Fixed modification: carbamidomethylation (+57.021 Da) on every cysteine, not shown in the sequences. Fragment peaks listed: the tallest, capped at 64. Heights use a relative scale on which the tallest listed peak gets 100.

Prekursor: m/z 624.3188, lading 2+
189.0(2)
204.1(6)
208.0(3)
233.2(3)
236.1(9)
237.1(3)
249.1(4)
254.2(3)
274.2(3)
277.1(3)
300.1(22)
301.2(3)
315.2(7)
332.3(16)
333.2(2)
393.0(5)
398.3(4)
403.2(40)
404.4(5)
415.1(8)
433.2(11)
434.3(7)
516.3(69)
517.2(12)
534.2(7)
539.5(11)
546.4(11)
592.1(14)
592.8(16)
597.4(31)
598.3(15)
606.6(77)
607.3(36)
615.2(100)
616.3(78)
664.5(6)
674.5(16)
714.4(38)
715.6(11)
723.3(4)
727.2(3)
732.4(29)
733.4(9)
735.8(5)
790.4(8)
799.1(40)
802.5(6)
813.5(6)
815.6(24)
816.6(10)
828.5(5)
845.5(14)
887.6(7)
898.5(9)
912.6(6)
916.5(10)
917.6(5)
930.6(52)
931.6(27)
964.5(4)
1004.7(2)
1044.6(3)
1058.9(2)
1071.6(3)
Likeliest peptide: [Acetyl]-M[Oxidation]QDTVVLAQGK (moderate, 65%); or other (very low, 35%)
Measured neutral mass: 1246.623 Da
Assignments:
m/z 516.3: y5
m/z 930.6: y9
m/z 403.2: y4
m/z 714.4: y7
m/z 732.4: b6
m/z 931.6: y9 M+1
m/z 815.6: y8
m/z 300.1: b2-H2O
m/z 332.3: y3
m/z 845.5: b7
m/z 433.2: b3
m/z 715.6: y7 M+1
m/z 816.6: y8 M+1
m/z 916.5: b8
m/z 733.4: b6 M+1
m/z 898.5: b8-H2O
m/z 415.1: b3-H2O
m/z 534.2: b4
m/z 315.2: y3-NH3
m/z 912.6: y9-H2O
m/z 204.1: y2
m/z 828.5: b7-NH3
m/z 917.6: b8 M+1
m/z 404.4: y4 M+1
m/z 1044.6: b9

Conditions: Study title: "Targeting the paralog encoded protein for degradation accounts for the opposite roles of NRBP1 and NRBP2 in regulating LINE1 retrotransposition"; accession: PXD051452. Organism of origin: Homo sapiens. Recorded for this sample: strain: MCF-7; material: cells; extract: immunoprecipitate, in-gel trypsin digest. The peptides come from proteins digested with trypsin. Fragment tolerance: 0.5 m/z.